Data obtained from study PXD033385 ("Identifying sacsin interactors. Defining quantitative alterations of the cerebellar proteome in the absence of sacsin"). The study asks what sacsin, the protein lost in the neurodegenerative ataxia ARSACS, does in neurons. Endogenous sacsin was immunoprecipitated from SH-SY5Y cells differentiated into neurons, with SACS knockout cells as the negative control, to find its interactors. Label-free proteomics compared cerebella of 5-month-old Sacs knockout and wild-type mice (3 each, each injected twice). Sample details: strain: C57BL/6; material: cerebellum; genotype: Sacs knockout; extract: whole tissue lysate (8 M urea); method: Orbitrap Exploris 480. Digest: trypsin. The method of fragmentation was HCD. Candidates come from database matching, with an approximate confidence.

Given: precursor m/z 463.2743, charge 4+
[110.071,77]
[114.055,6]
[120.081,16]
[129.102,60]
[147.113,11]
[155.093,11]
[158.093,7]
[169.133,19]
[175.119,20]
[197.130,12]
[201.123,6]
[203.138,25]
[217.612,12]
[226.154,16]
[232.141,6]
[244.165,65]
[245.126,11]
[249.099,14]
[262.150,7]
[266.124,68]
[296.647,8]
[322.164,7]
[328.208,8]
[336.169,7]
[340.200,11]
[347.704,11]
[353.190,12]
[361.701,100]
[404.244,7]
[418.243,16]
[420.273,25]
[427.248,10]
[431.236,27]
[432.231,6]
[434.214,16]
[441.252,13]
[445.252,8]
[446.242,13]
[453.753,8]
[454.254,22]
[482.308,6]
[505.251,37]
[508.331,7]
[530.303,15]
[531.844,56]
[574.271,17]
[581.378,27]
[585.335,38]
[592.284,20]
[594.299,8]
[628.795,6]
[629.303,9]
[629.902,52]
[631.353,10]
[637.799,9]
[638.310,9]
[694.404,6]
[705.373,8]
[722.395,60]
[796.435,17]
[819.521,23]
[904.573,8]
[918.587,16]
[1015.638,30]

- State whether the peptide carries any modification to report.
  Modifications to report: none.

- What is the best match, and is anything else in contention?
  HQPAASPVVVRAPPAKPK
Match confidence: 99%

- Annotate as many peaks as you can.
  110.071 imm H, 129.102 y1-H2O, 147.113 y1, 217.612 b4++, 226.154 y2-H2O, 244.165 y2, 249.099 b2-NH3, 266.124 b2, 296.647 b6++, 336.169 b7-H2O++, 420.273 y12+++, 434.214 b4, 482.308 y9++, 505.251 b5, 531.844 y10++, 574.271 b6-H2O, 581.378 y11++, 592.284 b6, 629.902 y12++

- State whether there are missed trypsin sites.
  1 missed, following R11.

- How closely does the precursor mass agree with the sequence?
  Calculated m/z: 463.2744; error: -0.3 ppm.